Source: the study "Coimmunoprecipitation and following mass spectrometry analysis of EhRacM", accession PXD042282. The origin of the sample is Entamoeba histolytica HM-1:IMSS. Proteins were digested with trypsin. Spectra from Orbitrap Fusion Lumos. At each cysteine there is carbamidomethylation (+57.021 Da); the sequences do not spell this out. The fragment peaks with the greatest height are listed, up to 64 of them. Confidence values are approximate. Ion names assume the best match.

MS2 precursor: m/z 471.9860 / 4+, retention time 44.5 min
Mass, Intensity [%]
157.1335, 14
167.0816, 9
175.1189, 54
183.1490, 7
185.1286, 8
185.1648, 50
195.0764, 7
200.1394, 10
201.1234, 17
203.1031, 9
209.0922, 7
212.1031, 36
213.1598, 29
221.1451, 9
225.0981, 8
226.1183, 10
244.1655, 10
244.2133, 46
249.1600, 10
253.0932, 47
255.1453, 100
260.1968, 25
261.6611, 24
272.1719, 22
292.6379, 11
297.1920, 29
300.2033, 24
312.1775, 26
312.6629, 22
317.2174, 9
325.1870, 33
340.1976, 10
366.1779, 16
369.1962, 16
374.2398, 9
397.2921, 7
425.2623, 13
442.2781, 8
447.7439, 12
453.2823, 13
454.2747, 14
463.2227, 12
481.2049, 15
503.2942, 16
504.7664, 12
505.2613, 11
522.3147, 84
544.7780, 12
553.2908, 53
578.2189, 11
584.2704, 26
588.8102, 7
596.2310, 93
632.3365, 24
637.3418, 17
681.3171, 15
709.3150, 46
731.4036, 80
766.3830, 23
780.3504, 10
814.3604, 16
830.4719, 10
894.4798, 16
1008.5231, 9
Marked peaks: y1 = 175.1189, y2 = 312.1775, y3 = 425.2623, y4 = 522.3147, y4²⁺ = 261.6611, y5 = 637.3418, y6 = 766.3830, y7 = 894.4798, y7²⁺ = 447.7439, y8 = 1008.5231, y8²⁺ = 504.7664, y9²⁺ = 553.2908, y9³⁺ = 369.1962, y10²⁺ = 588.8102, b2 = 253.0932, b3 = 366.1779, b4 = 481.2049, b5 = 596.2310, b6 = 709.3150, b7 = 780.3504, y9-NH3²⁺ = 544.7780, b5-H2O = 578.2189, a2 = 225.0981, a6 = 681.3171, internal LA-CO = 157.1335, internal LA = 185.1286, internal PN = 212.1031, internal PNK = 340.1976, internal PNKED = 584.2704
Top candidate: DHLDDLAPNKEDPLHR (confident)
Bonds covered: 14 of 15
Taxon: Entamoeba histolytica
Measured neutral mass: 1883.915 Da
Order not fixed by the main ion series: D1-H2